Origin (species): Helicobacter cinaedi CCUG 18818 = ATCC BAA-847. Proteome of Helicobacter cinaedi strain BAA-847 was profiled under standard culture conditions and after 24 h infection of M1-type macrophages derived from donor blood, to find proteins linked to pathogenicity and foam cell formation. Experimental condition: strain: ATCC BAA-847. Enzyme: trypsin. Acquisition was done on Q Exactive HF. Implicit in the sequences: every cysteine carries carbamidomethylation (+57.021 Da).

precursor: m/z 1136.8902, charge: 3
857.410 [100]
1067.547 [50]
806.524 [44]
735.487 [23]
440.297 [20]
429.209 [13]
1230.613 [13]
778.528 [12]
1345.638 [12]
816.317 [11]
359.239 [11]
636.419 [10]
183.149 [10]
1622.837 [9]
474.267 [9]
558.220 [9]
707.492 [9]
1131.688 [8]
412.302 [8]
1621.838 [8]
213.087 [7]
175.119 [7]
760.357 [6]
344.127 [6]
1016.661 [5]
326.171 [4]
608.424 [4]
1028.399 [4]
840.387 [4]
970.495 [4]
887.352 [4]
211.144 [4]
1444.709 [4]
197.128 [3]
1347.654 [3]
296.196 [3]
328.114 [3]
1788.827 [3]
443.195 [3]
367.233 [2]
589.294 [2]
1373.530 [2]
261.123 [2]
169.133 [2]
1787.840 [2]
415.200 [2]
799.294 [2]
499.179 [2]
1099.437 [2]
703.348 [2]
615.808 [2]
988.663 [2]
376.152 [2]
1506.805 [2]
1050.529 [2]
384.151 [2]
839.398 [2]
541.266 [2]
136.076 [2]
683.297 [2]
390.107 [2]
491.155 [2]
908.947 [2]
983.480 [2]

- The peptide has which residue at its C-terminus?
  Arginine [R].

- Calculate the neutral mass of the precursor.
  By the relation M = (m/z − 1.00728) × 3, M is 3407.649 Da.

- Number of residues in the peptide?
  It has 31 residues.

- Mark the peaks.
  - 175.119: y1 +R
- 359.239: y3 +AI
- 474.267: y4 +D
- 589.294: y5 +D
- 760.357: y7 +GN
- 857.410: y8 +P
- 429.209: y8++
- 970.495: y9 +I
- 1067.547: y10 +P
- 1230.613: y11 +Y
- 615.808: y11++
- 1345.638: y12 +D
- 1444.709: y13 +V
- 1787.840: y16 +PDM
- 440.297: b4
- 636.419: b6 +PV
- 735.487: b7 +V
- 806.524: b8 +A
- 1016.661: b10 +PL
- 1131.688: b11 +D
- 1506.805: b14 +TNC
- 1621.838: b15 +D
- 839.398: y8-H2O
- 840.387: y8-NH3
- 1050.529: y10-NH3
- 908.947: b17-NH3++
- 412.302: a4
- 608.424: a6
- 707.492: a7
- 778.528: a8
- 988.663: a10
- 169.133: internal PV-CO
- 183.149: internal IP-CO
- 197.128: internal PV
- 211.144: internal IP
- 213.087: internal DP
- 261.123: internal YP
- 296.196: internal PVV
- 326.171: internal PLD
- 328.114: internal DPD
- 344.127: internal PDM
- 367.233: internal GIPV
- 376.152: internal DYP
- 384.151: internal PGND
- 390.107: internal NCD
- 443.195: internal PDMV
- 491.155: internal DTNC
- 499.179: internal PGNDD
- 558.220: internal PDMVD
- 136.076: Imm-Y
- 1622.837: b15 M+1

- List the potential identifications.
  RLGIPVVAPLDTNCDPDMVDYPIPGNDDAIR (confidence 0.99)

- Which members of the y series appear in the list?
  y1, y3, y4, y5, y7, y8, y9, y10, y11, y12, y13 and y16.

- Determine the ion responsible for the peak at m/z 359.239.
  That peak, m/z 359.239, is y3: the last 3 residues (AIR), charge 1+.

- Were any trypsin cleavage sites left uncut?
  1 (after R1).